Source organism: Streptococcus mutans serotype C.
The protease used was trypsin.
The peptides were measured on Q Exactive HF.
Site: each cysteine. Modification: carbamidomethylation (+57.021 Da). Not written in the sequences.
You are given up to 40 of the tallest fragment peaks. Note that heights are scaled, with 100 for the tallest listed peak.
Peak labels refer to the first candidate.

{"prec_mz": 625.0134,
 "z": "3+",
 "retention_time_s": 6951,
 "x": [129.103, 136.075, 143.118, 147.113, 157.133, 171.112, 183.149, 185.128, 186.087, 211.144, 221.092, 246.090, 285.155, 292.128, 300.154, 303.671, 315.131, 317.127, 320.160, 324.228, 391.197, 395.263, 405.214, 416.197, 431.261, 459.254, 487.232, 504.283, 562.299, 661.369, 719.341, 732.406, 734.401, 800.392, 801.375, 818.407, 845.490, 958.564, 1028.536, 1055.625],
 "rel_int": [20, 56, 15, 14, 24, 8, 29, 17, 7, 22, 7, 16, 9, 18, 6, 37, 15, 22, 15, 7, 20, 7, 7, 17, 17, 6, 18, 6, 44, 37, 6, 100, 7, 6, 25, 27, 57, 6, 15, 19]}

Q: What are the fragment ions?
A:
147.113,y1 +K
431.261,y4 +NAV
562.299,y5 +M
661.369,y6 +V
732.406,y7 +A
845.490,y8 +I
1055.625,y10 +PL
320.160,b3 +VGY
391.197,b4 +A
504.283,b5 +I
818.407,b8 +ANE
1028.536,b10 +PL
800.392,b8-H2O
801.375,b8-NH3
129.103,a2
143.118,int. AV-CO
157.133,int. AI-CO
171.112,int. AV
183.149,int. PL-CO
185.128,int. AI
186.087,int. AN
211.144,int. PL
221.092,int. GY
246.090,int. MN
285.155,int. NAV
292.128,int. GYA
315.131,int. ANE
317.127,int. MNA
324.228,int. PLI
395.263,int. PLIA
405.214,int. GYAI
416.197,int. AVMN
136.075,immonium Y

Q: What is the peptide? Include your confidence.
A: VGYAIANEPLIAVMNAVK (prob. 99%)

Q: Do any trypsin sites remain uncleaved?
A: No site was missed.

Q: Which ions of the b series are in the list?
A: b3, b4, b5, b8 and b10.

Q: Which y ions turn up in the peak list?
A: y1, y4, y5, y6, y7, y8 and y10.